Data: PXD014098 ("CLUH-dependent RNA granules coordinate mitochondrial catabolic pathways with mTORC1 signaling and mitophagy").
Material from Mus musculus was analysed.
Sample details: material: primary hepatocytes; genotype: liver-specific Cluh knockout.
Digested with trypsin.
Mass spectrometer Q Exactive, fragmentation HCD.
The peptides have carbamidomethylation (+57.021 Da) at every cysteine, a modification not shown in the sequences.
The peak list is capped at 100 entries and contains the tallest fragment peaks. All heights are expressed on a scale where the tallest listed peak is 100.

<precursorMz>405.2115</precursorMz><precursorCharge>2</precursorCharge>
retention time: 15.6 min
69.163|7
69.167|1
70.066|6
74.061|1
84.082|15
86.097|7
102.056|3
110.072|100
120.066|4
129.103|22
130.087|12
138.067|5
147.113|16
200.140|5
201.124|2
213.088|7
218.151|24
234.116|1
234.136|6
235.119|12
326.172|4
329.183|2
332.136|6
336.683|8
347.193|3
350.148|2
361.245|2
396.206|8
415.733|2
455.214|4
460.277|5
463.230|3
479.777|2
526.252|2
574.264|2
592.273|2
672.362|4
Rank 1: HPDIEAK
Est. probability: 0.99
Mods: none; Molecular formula: C35H56N10O12; Theoretical neutral mass: 808.4079 Da; Precursor mass error: +0.7 ppm; Matched intensity: 90%; Backbone bonds with an ion: 6 of 6; Protein match: Cytochrome P450 2A5 (Cyp2a5, P20852); Location: 320-326
Identified fragments: 147.113: y(1); 218.151: y(2); 347.193: y(3); 460.277: y(4); 672.362: y(6); 336.683: y(6)++; 235.119: b(2); 350.148: b(3); 463.230: b(4); 592.273: b(5); 129.103: y(1)-H2O; 130.087: y(1)-NH3; 200.140: y(2)-H2O; 201.124: y(2)-NH3; 329.183: y(3)-H2O; 332.136: b(3)-H2O; 574.264: b(5)-H2O; 396.206: precursor-H2O++; 213.088: internal-PD; 326.172: internal-PDI; 455.214: internal-PDIE; 526.252: internal-PDIEA; 70.066: immonium P; 84.082: immonium K-NH3; 86.097: immonium L/I; 102.056: immonium E; 110.072: immonium H